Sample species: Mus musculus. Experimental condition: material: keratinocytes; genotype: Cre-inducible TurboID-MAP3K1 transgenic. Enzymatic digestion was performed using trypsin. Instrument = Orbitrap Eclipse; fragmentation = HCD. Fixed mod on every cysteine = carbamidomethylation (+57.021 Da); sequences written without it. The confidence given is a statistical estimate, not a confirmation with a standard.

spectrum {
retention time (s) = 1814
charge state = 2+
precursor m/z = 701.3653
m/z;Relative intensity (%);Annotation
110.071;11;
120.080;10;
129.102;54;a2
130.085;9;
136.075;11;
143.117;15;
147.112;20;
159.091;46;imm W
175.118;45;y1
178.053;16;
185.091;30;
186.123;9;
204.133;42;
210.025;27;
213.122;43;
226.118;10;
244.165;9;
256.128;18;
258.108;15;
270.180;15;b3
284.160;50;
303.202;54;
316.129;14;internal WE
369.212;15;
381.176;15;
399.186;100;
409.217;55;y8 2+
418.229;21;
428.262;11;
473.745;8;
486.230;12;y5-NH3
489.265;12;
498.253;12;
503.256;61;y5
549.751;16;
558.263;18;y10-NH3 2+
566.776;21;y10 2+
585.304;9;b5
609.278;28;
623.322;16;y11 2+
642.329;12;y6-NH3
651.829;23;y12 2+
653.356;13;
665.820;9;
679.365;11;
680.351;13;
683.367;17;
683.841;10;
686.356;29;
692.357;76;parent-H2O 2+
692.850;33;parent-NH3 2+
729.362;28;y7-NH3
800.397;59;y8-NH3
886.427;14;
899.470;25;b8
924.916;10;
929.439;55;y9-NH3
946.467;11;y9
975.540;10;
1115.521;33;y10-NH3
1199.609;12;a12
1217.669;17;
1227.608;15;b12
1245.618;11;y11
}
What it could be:
  VGLWEASRPGSSR (0.99)
Molecular formula: C60H96N20O19; Calculated monoisotopic mass: 1400.7161 Da; Precursor error: -0.0 ppm; Share of listed intensity explained: 49%; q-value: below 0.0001; From protein: Protein Shroom2 (Shroom2, A2ALU4); Protein positions: 244-256; Observed mass: 1400.716 Da; Residues whose order the peaks leave open: A6-R8, P9-S12